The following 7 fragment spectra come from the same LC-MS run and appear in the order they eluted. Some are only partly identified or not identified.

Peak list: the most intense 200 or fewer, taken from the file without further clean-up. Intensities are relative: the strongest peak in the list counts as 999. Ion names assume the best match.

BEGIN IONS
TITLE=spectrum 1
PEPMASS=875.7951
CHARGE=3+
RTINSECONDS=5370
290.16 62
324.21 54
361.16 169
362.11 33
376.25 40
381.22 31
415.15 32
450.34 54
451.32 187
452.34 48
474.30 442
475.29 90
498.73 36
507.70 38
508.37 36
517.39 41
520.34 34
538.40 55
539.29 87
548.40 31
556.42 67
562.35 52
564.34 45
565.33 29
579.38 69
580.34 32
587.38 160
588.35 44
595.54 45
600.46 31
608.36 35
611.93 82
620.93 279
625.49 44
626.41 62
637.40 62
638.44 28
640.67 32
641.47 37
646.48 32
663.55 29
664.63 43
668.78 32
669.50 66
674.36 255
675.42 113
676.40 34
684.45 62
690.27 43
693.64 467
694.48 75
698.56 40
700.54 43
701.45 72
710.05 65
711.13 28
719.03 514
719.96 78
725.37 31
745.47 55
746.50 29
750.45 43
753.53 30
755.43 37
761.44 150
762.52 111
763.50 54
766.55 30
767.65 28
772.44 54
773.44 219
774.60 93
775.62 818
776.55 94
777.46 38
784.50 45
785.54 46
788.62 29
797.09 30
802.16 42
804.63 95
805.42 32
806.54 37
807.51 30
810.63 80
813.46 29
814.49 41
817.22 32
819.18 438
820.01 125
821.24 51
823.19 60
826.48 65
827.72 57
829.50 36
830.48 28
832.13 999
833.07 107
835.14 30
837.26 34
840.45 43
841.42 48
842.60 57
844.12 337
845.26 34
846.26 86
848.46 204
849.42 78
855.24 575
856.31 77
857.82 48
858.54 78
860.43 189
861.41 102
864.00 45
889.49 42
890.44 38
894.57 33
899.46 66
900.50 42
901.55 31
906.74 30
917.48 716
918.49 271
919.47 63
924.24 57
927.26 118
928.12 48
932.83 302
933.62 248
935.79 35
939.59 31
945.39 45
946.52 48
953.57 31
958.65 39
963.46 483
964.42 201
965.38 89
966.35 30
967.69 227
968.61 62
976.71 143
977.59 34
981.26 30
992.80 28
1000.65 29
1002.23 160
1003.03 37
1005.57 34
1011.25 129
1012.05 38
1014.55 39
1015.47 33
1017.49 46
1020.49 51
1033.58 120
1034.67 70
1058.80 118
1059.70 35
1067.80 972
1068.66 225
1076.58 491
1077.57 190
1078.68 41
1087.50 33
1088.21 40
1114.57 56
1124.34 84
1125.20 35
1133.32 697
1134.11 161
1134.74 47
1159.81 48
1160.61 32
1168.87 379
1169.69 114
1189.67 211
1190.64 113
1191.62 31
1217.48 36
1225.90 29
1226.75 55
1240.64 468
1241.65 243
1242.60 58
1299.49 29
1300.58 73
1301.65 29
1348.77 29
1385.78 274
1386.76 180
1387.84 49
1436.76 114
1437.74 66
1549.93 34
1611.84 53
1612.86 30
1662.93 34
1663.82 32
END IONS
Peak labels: {"290.16": "y2 +DR", "361.16": "y3 +A", "474.30": "y4 +L", "587.38": "y5 +I", "674.36": "y6 +S", "761.44": "y7 +S", "848.46": "y8 +S", "963.46": "y9 +D", "1076.58": "y10 +L", "1189.67": "y11 +L", "1385.78": "y13 +PV", "693.64": "y13²⁺", "1611.84": "y15 +PE", "855.24": "y16²⁺ +P", "927.26": "y18²⁺ +SG", "376.25": "b1 +[TMTpro]-A", "539.29": "b2 +Y", "626.41": "b3 +S", "773.44": "b4 +F", "860.43": "b5 +S", "917.48": "b6 +G", "1014.55": "b7 +P", "1240.64": "b9 +PE", "620.93": "b9²⁺", "1436.76": "b11 +PV", "719.03": "b11²⁺", "1549.93": "b12 +L", "775.62": "b12²⁺", "1662.93": "b13 +L", "832.13": "b13²⁺", "932.83": "b15²⁺ +DS", "976.71": "b16²⁺ +S", "1133.32": "b19²⁺ +SIL", "1168.87": "b20²⁺ +A", "608.36": "b3-H2O", "755.43": "b4-H2O", "967.69": "b16-H2O²⁺", "1011.25": "b17-H2O²⁺", "1067.80": "b18-H2O²⁺", "1124.34": "b19-H2O²⁺", "362.11": "y3 13C", "475.29": "y4 13C", "588.35": "y5 13C", "675.42": "y6 13C", "774.60": "b4 13C", "849.42": "y8 13C", "861.41": "b5 13C", "918.49": "b6 13C", "964.42": "y9 13C", "1077.57": "y10 13C", "1190.64": "y11 13C", "1241.65": "b9 13C", "1386.76": "y13 13C", "1437.74": "b11 13C", "1612.86": "y15 13C", "1663.82": "b13 13C"}
Putative peptide: [TMTpro]-AYSFSGPPEPVLLDSSSILADR
Confidence: 99%
Modifications: a TMTpro tag on the N-terminus
Matched intensity: 62%
Order taken from the database: P8-E9, P10-V11, D21-R22

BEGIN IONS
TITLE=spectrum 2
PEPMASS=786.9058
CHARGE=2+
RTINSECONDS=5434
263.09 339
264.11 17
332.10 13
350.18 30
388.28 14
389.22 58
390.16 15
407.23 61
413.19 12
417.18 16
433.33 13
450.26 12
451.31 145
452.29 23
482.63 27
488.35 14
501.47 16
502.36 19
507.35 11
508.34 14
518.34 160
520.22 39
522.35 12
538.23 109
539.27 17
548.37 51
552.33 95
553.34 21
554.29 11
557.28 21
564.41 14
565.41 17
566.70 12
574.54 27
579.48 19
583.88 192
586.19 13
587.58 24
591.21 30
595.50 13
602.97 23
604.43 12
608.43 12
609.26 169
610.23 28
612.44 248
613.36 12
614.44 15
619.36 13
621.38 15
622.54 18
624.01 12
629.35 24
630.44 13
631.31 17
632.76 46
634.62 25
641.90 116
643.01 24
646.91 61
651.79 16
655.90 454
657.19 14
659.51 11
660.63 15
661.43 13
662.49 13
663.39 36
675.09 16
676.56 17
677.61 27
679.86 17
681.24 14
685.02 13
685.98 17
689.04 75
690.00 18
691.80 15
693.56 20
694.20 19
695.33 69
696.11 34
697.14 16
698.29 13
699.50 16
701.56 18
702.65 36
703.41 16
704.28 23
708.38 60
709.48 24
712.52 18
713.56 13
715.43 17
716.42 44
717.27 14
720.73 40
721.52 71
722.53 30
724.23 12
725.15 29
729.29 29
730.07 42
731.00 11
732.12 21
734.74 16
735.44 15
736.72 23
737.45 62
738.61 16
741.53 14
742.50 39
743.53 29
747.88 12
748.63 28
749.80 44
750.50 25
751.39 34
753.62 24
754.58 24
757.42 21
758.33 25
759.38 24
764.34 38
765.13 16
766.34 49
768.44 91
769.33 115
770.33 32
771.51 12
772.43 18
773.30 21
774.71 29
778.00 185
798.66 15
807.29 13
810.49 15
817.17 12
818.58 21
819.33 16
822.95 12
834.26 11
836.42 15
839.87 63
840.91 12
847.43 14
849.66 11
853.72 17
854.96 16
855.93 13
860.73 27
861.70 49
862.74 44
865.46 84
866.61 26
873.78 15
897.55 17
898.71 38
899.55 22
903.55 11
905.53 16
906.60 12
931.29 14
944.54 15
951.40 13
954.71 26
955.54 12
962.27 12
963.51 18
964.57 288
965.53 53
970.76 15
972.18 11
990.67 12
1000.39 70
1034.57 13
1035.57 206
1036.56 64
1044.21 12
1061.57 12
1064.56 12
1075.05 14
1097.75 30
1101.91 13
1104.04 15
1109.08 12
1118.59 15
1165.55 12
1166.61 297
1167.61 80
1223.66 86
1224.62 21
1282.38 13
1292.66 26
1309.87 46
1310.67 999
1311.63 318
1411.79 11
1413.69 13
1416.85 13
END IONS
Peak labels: {"263.09": "y2 +PF", "350.18": "y3 +S", "407.23": "y4 +G", "538.23": "y5 +M", "609.26": "y6 +A", "708.38": "y7 +V", "766.34": "b4", "865.46": "b5 +V", "964.57": "b6 +V", "1035.57": "b7 +A", "1166.61": "b8 +M", "1223.66": "b9 +G", "1310.67": "b10 +S", "389.22": "y4-H2O", "520.22": "y5-H2O", "1292.66": "b10-H2O", "778.00": "precursor-H2O²⁺", "390.16": "y4-H2O 13C", "539.27": "y5 13C", "610.23": "y6 13C", "709.48": "y7 13C", "866.61": "b5 13C", "965.53": "b6 13C", "1036.56": "b7 13C", "1167.61": "b8 13C", "1224.62": "b9 13C", "1311.63": "b10 13C"}
Putative peptide: [TMTpro]-QGEFVVAMGSPF
Confidence: 99%
Modifications: a TMTpro tag on the N-terminus
Matched intensity: 42%
Order taken from the database: Q1-F4, P11-F12

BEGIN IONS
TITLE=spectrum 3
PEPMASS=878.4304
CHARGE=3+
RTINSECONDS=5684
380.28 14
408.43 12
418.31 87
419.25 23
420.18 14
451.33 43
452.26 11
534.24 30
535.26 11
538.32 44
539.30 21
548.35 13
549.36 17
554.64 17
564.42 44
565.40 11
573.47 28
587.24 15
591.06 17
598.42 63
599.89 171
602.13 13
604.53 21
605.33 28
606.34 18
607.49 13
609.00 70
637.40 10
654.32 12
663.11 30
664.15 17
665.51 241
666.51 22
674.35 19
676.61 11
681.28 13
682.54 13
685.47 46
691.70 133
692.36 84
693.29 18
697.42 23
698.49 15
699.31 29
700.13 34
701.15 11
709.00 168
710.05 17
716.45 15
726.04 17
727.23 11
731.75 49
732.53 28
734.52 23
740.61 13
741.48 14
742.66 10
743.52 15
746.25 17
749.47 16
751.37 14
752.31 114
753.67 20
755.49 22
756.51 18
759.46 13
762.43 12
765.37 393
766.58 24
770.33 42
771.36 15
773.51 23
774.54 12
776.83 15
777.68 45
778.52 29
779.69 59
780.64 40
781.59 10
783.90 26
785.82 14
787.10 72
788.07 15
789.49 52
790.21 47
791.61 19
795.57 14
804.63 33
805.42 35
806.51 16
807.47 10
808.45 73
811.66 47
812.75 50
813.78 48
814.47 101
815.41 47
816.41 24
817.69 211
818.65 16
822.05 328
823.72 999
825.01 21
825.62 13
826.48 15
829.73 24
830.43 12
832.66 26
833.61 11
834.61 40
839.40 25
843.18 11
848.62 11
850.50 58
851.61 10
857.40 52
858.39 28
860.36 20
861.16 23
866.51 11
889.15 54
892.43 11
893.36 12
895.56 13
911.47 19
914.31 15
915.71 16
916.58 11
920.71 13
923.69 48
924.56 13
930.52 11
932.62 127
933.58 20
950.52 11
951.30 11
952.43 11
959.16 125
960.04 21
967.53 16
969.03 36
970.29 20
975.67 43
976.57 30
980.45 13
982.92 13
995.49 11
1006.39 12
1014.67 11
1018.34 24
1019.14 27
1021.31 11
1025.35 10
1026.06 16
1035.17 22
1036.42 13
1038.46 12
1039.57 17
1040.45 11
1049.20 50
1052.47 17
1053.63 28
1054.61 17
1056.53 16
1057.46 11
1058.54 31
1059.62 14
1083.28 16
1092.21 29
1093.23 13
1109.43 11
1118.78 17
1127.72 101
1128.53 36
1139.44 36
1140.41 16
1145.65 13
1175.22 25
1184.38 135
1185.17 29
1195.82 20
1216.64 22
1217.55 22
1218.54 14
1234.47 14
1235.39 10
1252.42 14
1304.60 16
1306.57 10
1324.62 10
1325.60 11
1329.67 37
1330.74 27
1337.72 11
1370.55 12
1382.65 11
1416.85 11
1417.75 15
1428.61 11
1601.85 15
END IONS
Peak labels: {"770.33": "y7", "857.40": "y8 +S", "418.31": "b1 +[TMTpro]-L", "1058.54": "b7", "1216.64": "b9 +SA", "1329.67": "b10 +L", "665.51": "b10²⁺", "709.00": "b11²⁺ +S", "932.62": "b15²⁺", "1127.72": "b19²⁺", "1184.38": "b20²⁺ +L", "752.31": "y7-H2O", "839.40": "y8-H2O", "823.72": "b13-H2O²⁺", "959.16": "b16-H2O²⁺", "419.25": "b1 13C", "771.36": "y7 13C", "858.39": "y8 13C", "1059.62": "b7 13C", "1330.74": "b10 13C"}
Putative peptide: [TMTpro]-LPSNVDQSALSC[Carbamidomethyl]SLSADGM[Oxidation]LTF
Confidence: 90%
Modifications: a TMTpro tag on the N-terminus, carbamidomethylation on C12 and oxidation on M19
Matched intensity: 32%
Order taken from the database: P2-Q7, S8-A9, C12-L14, A16-M19, T21-F22

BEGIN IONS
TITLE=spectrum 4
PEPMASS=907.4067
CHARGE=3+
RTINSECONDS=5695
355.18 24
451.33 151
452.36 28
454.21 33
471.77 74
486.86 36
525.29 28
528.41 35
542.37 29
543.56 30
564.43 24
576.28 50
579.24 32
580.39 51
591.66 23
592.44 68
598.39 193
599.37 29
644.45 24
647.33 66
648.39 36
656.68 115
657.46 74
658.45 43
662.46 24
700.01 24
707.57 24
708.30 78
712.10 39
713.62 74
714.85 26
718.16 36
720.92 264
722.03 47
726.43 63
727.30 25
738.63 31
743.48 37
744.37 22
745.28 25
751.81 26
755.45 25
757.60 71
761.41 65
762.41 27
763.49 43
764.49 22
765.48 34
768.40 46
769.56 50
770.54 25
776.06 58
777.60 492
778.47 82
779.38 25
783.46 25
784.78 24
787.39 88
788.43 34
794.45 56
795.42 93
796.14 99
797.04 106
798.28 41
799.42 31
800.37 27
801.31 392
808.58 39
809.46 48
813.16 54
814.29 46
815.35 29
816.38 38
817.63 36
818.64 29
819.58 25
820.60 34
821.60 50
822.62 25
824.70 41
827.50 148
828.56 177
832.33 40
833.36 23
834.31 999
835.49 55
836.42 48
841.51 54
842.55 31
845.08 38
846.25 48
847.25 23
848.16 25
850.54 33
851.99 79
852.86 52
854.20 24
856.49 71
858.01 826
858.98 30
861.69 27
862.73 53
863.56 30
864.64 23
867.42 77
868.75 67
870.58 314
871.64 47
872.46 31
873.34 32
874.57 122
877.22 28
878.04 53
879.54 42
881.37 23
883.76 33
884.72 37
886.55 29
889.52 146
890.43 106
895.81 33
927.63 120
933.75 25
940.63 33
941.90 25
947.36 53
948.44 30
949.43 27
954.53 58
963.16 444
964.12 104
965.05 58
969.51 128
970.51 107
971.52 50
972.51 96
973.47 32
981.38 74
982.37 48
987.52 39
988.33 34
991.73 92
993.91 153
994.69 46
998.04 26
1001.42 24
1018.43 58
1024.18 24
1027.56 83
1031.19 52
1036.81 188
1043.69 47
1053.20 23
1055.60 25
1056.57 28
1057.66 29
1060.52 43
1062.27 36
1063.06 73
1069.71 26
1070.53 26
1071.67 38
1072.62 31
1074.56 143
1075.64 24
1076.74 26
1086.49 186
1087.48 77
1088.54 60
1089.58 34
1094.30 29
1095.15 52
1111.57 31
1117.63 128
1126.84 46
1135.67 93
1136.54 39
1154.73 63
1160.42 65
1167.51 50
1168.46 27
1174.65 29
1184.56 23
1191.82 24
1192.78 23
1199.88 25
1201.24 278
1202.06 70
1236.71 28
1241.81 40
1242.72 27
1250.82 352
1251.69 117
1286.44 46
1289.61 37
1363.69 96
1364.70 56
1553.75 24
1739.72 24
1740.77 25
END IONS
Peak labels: {"451.33": "y4", "579.24": "y5 +Q", "796.14": "y7 +GC[Carbamidomethyl]", "867.42": "y8 +A", "981.38": "y9 +N", "1167.51": "y10 +W", "809.46": "b5", "972.51": "b6 +Y", "1086.49": "b7 +N", "720.92": "b10²⁺ +PQE", "1553.75": "b11 +L", "777.60": "b11²⁺", "870.58": "b12²⁺ +W", "927.63": "b13²⁺ +N", "963.16": "b14²⁺ +A", "991.73": "b15²⁺ +G", "1135.67": "b17²⁺ +C[Carbamidomethyl]Q", "1201.24": "b18²⁺ +M", "1250.82": "b19²⁺ +V", "452.36": "y4 13C", "973.47": "b6 13C", "982.37": "y9 13C", "1087.48": "b7 13C", "1168.46": "y10 13C"}
Putative peptide: [TMTpro]-TDSSNYNPQELWNAGC[Carbamidomethyl]QMVAM
Confidence: 90%
Modifications: a TMTpro tag on the N-terminus and carbamidomethylation on C16
Matched intensity: 25%
Order taken from the database: T1-N5, P8-E10, A20-M21

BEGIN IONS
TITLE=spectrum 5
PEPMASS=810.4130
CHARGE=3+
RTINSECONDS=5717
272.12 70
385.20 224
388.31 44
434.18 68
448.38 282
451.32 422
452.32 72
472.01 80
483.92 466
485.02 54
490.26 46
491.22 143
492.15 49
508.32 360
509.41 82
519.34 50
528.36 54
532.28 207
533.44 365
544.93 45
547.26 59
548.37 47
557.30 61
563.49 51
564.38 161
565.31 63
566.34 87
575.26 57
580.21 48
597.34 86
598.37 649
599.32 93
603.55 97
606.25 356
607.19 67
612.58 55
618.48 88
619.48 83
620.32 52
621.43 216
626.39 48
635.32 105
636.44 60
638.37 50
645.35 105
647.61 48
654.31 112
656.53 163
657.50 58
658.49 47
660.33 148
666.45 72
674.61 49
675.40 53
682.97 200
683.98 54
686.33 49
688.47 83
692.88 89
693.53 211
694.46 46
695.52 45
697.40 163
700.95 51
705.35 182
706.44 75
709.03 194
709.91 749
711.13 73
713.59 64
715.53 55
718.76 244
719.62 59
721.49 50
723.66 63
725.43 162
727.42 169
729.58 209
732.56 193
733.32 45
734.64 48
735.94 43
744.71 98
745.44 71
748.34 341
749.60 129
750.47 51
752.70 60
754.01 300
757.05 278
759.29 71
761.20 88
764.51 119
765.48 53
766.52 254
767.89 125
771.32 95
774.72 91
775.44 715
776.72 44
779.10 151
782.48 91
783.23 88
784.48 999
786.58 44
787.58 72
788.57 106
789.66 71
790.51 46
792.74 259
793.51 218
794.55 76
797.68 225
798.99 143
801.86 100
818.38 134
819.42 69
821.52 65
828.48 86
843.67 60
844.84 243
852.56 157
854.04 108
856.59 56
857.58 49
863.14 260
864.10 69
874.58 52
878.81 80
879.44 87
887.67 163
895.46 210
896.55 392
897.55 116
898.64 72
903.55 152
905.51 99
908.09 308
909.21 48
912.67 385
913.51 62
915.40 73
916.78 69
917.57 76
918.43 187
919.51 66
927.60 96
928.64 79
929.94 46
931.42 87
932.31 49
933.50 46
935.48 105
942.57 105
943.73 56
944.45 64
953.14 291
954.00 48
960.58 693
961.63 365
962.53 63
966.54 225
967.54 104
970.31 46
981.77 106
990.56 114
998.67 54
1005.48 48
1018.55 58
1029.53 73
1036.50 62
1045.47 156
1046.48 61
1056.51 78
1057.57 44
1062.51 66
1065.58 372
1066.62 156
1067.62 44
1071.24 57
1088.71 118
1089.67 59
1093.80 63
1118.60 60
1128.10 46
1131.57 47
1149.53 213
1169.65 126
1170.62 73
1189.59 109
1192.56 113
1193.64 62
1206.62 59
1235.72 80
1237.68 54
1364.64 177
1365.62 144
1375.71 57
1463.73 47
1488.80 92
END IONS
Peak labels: {"434.18": "y4", "491.22": "y5 +G", "606.25": "y6 +D", "705.35": "y7 +V", "818.38": "y8 +L", "931.42": "y9 +I", "1045.47": "y10 +N", "1192.56": "y11 +F", "1364.64": "y13 +N[Deamidated]G", "682.97": "y13²⁺", "1463.73": "y14 +V", "732.56": "y14²⁺", "767.89": "y15²⁺ +A", "564.38": "b3 +[TMTpro]-GDS", "635.32": "b4 +A", "748.34": "b5 +L", "895.46": "b6 +F", "966.54": "b7 +A", "483.92": "b7²⁺", "1065.58": "b8 +V", "533.44": "b8²⁺", "1237.68": "b10 +N[Deamidated]G", "692.88": "b11²⁺ +F", "863.14": "b14²⁺ +NIL", "912.67": "b15²⁺ +V", "492.15": "y5 13C", "565.31": "b3 13C", "607.19": "y6 13C", "706.44": "y7 13C", "819.42": "y8 13C", "932.31": "y9 13C", "967.54": "b7 13C", "1046.48": "y10 13C", "1066.62": "b8 13C", "1193.64": "y11 13C", "1365.62": "y13 13C"}
Putative peptide: [TMTpro]-GDSALFAVN[Deamidated]GFNILVDGGSDR
Confidence: 90%
Modifications: a TMTpro tag on the N-terminus and deamidation on N9
Matched intensity: 23%
Order taken from the database: G1-S3, N9-G10, G18-R21

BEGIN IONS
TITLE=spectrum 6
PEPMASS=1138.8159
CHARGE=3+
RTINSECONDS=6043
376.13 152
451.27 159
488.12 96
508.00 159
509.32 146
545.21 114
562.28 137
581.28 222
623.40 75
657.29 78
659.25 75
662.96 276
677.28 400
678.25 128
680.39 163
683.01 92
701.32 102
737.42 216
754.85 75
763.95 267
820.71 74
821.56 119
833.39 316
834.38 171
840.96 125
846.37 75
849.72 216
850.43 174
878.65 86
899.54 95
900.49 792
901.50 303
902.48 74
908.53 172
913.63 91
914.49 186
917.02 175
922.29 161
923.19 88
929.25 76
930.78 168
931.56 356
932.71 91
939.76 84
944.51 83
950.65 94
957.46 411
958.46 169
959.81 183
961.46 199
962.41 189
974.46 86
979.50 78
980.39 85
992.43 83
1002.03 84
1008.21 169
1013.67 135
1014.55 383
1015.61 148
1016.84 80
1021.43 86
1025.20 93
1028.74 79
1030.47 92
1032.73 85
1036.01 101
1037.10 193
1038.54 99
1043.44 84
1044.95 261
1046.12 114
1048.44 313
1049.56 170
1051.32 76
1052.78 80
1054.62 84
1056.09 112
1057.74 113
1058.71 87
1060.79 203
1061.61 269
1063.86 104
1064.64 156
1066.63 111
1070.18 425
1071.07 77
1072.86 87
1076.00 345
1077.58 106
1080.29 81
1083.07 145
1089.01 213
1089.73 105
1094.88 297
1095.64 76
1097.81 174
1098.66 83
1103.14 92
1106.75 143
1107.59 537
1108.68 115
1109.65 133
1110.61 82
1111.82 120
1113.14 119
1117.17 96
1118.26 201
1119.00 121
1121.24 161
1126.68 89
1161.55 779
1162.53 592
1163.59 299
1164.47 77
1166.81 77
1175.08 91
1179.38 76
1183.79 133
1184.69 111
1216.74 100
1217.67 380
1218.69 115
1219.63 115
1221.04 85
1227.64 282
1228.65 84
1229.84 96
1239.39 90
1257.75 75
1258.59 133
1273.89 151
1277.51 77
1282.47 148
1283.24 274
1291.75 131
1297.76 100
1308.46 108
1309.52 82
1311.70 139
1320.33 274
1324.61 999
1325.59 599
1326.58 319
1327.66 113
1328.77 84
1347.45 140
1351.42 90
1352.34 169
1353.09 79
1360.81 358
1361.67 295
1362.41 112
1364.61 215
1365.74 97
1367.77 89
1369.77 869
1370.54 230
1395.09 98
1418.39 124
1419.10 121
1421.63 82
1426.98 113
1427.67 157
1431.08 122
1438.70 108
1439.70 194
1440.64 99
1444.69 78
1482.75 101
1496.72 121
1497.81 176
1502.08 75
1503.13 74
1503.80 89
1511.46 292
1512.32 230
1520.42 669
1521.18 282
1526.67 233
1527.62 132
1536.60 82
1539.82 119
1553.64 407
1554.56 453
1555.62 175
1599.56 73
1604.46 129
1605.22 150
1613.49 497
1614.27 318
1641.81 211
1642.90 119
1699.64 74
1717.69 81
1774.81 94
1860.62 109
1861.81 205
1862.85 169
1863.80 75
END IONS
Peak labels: {"376.13": "y3 +WGN", "562.28": "y4 +W", "677.28": "y5 +D", "833.39": "y7 +GV", "961.46": "y8 +Q", "1048.44": "y9 +S", "1326.58": "y11 +YN[Deamidated]", "1440.64": "y12 +N", "1554.56": "y14 +GG", "1717.69": "y15 +Y", "1774.81": "y16 +G", "509.32": "b2 +[TMTpro]-GF", "623.40": "b4 +GG", "680.39": "b5 +G", "737.42": "b6 +G", "900.49": "b7 +Y", "957.46": "b8 +G", "1014.55": "b9 +G", "1161.55": "b10 +F", "1324.61": "b11 +Y", "1438.70": "b12 +N", "1044.95": "b19²⁺", "1126.68": "b20²⁺ +Y", "1227.64": "b22²⁺ +N[Deamidated]S", "1291.75": "b23²⁺ +Q", "1369.77": "b25²⁺ +GV", "1520.42": "b27²⁺ +DW", "1613.49": "b28²⁺ +W", "1641.81": "b29²⁺ +G", "545.21": "y4-NH3", "659.25": "y5-H2O", "1030.47": "y9-H2O", "1536.60": "y14-H2O", "1699.64": "y15-H2O", "1444.69": "y28-H2O²⁺", "1421.63": "b12-NH3", "1360.81": "b25-H2O²⁺", "678.25": "y5 13C", "834.38": "y7 13C", "901.50": "b7 13C", "958.46": "b8 13C", "1015.61": "b9 13C", "1049.56": "y9 13C", "1162.53": "b10 13C", "1325.59": "b11 13C", "1327.66": "y11 13C", "1555.62": "y14 13C"}
Putative peptide: [TMTpro]-GFGGGGYGGFYNSDGYGGNYN[Deamidated]SQGVDWWGN
Confidence: 45%
Competing matches: [TMTpro]-GFGGGGYGGFYN[Deamidated]SDGYGGNYNSQGVDWWGN, probability 40%
Same sequence; the site is what is uncertain.

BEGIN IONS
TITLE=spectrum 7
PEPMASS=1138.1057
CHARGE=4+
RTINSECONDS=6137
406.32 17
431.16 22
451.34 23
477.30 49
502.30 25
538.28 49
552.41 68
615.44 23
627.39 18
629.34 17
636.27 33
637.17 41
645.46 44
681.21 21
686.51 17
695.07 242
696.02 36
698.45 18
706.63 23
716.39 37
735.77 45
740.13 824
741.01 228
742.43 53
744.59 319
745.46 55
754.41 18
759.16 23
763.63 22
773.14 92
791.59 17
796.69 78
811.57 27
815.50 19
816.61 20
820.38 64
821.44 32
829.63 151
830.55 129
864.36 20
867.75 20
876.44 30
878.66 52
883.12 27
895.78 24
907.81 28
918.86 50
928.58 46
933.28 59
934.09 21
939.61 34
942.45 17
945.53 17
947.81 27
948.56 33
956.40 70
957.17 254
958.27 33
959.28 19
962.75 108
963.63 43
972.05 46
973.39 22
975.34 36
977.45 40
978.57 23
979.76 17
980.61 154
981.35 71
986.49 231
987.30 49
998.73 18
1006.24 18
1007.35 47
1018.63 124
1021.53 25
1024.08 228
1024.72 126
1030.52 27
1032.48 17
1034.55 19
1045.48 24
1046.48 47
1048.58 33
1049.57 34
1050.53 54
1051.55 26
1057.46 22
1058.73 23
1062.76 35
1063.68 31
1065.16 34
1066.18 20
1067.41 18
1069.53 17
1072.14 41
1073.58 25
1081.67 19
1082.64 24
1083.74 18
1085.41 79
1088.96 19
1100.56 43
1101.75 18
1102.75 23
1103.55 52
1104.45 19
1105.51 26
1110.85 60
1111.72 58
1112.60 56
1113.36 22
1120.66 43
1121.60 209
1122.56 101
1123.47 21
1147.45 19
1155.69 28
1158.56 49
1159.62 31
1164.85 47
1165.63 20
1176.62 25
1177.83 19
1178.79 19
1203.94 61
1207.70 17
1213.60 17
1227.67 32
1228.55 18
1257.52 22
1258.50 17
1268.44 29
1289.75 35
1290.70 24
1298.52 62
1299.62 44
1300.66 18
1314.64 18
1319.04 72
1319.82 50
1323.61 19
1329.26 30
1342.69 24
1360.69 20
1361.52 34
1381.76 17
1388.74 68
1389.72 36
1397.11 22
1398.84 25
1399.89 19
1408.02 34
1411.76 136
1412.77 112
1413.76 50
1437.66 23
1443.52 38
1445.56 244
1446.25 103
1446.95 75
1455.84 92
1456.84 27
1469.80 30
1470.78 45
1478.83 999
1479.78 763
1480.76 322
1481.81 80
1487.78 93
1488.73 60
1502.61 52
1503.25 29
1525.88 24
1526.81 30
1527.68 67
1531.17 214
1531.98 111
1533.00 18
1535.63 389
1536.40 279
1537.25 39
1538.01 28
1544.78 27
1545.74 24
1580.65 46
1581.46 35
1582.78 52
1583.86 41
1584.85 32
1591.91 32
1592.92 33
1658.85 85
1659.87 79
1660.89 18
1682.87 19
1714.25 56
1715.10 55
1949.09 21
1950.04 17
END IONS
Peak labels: {"451.34": "y1 +K[TMTpro]", "1176.62": "y7", "695.07": "y9²⁺ +IV", "1531.17": "y26²⁺", "1045.48": "b7", "1658.85": "b13", "1445.56": "b25²⁺"}
Putative peptide: [TMTpro]-VQAQEGQLTTQGLMPLGSQESSDSLAAEIVTPEIREK[TMTpro]
Confidence: 60%

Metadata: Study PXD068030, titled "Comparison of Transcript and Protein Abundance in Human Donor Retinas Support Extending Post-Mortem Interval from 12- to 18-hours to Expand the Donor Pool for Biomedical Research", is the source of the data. Source organism: Homo sapiens. Sample conditions: material: retina (macular punch inferior to fovea); mixed in multiplex: post-mortem interval 12 h and 18 h, 7 donors; fraction: high pH fraction 26% acetonitrile. Digestion of the proteins employed trypsin. The peptide ions were fragmented by CID; the mass spectrometer was Orbitrap Eclipse. The fragment scans are low resolution (about ±0.5 m/z).